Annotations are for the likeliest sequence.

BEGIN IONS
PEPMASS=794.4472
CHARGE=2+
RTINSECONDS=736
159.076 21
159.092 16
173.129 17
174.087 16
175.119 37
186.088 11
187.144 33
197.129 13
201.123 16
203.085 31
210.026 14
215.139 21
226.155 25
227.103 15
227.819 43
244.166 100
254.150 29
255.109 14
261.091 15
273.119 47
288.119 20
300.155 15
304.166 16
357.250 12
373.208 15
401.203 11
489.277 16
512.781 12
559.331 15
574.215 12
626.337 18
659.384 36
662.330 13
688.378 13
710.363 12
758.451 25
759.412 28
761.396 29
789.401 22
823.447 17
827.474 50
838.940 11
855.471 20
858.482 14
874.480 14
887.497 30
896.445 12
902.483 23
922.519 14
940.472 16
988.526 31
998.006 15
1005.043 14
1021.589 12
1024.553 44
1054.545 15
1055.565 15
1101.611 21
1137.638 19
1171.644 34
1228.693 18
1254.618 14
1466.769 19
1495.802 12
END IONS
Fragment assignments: y1 175.119, y5 489.277, y7 659.384, y9 827.474, y13 1171.644, b3 304.166
Best hit: VFGIGSSLPAGIASVGR 90%
Formula: C71H118N20O21 | Calculated mass: 1586.8780 Da | Matched intensity: 14% | Cleavages seen: 6 of 16 | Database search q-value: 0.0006 | Measured neutral mass: 1586.880 Da | Order not shown by the fragments: V1-G3, G5-L8, P9-A10, G11-I12, A13-G16

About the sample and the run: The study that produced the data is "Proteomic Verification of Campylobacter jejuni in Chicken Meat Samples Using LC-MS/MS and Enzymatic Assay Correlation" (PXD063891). Enzyme: trypsin. Note that the instrument was Orbitrap Exploris 240.